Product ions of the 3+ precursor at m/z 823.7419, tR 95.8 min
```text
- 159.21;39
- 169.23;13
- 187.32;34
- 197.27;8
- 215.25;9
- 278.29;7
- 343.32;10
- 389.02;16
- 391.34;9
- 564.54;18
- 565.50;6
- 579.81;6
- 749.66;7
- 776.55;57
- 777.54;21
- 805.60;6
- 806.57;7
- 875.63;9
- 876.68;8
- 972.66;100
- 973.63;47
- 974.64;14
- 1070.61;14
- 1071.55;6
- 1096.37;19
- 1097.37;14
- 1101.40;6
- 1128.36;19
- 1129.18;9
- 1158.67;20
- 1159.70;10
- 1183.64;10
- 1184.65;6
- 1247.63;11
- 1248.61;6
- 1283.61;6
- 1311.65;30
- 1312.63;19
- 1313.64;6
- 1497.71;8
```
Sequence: TIDQM[Oxidation]LNSELQWPVPDIYLR plus a sodium ion in place of a proton (+21.982 Da), site not determined
Certainty: 90%
Precursor neutral mass: 2468.204 Da
Fragment ions: 564.54 = y4+, 776.55 = y6+, 389.02 = y6++, 875.63 = y7+, 972.66 = y8+, 1158.67 = y9+, 579.81 = y9++, 1128.36 = y18++, 215.25 = b2+, 1183.64 = b10+, 1311.65 = b11+, 1497.71 = b12+, 749.66 = b12++, 197.27 = b2-H2O+, 187.32 = a2+, 1070.61 = b9+ or y17++, 159.21 = imm. W, 565.50 = y4+ M+1, 777.54 = y6+ M+1, 973.63 = y8+ M+1, 1159.70 = y9+ M+1, 1312.63 = b11+ M+1

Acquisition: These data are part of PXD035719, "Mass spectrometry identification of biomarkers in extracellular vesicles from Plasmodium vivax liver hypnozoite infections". Sample conditions: material: plasma extracellular vesicles. The proteins underwent trypsin digestion. Instrument = Orbitrap Fusion Lumos; fragmentation = HCD. MS2 resolution: low (0.5 m/z tolerance).